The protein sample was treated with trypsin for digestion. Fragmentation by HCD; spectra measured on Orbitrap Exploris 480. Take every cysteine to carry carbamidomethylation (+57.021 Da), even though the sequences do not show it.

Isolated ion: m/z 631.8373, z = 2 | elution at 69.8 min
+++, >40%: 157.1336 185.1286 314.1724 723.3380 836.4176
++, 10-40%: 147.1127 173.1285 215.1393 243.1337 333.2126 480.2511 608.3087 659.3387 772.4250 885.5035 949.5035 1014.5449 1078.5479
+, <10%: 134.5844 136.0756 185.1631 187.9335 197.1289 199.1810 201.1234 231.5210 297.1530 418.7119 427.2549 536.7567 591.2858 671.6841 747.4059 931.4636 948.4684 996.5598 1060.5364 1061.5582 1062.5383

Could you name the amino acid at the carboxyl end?
The residue is lysine (K).

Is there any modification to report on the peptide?
Yes, it carries oxidation on M8.

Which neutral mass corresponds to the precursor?
Applying (m/z − 1.00728) × 2 yields 1261.660 Da.

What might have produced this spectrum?
ALELLDQM[+15.9949]SVK (confidence 0.99)

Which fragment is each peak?
a2 157.1336
b2 185.1286
y6 723.3380
y7 836.4176
b3 314.1724
y8 949.5035
y9 1078.5479
y9-CH4SO 1014.5449
y8-CH4SO 885.5035
LE-CO internal 215.1393
y7-CH4SO 772.4250
y6-CH4SO 659.3387
y5 608.3087
LE internal 243.1337
y1 147.1127
y3 333.2126
y4 480.2511
b4 427.2549
y9-H2O 1060.5364
y5-NH3 591.2858
y7^2 418.7119